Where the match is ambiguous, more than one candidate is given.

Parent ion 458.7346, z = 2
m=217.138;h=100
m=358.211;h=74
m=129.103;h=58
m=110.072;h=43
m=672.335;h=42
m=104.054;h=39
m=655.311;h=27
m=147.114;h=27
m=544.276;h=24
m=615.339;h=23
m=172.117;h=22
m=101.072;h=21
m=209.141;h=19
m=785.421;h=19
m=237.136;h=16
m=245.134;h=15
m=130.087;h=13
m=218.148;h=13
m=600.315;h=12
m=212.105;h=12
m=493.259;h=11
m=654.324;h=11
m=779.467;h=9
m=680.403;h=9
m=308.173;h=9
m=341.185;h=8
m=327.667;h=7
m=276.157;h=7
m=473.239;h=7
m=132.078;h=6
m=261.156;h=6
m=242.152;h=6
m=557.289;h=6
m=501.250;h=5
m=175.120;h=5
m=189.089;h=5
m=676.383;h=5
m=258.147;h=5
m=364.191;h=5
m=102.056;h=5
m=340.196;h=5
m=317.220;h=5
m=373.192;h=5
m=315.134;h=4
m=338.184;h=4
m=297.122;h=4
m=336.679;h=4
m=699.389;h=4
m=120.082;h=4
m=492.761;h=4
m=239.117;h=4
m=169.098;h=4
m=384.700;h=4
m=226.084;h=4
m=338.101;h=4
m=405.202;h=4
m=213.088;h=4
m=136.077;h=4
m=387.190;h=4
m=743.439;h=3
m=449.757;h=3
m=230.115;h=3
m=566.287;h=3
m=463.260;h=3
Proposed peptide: MLQADPNK
Estimated confidence: near certain
Chemical formula: C38H65N11O13S
Backbone bonds with an ion: 7 of 7
Protein's organism: Homo sapiens
Residues the ladder does not order: none
Ions assigned: 147.114 = y1, 261.156 = y2, 358.211 = y3, 473.239 = y4, 544.276 = y5, 672.335 = y6, 785.421 = y7, 245.134 = b2, 373.192 = b3, 129.103 = y1-H2O, 130.087 = y1-NH3, 341.185 = y3-NH3, 654.324 = y6-H2O, 655.311 = y6-NH3, 327.667 = y6-H2O++, 384.700 = y7-NH3++, 217.138 = a2, 212.105 = PN internal, 213.088 = DP internal, 242.152 = LQ internal, 315.134 = QAD internal, 101.072 = immonium Q, 104.054 = immonium M
Another precursor seems to contribute: HVTYVVAK (2+), giving 237.136 = b2, 317.220 = y3, 338.184 = b3, 501.250 = b4, 600.315 = b5, 680.403 = y6, 699.389 = b6, 779.467 = y7

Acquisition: Taxon: Homo sapiens. The study seeks binding partners of UFL1 in breast cancer cells. Flag-tagged UFL1 was pulled down from MG132-treated MDA-MB-231 cells and co-precipitated proteins identified by mass spectrometry. Sample conditions: strain: MDA-MB-231; material: cells; genotype: stable expression of Flag-UFL1; treatment: MG132; anti-Flag pull-down of Flag-UFL1; time: 6 h MG132; extract: anti-Flag immunoprecipitate, in-gel tryptic digest. Protein digestion was performed with trypsin. These are HCD spectra acquired on Q Exactive.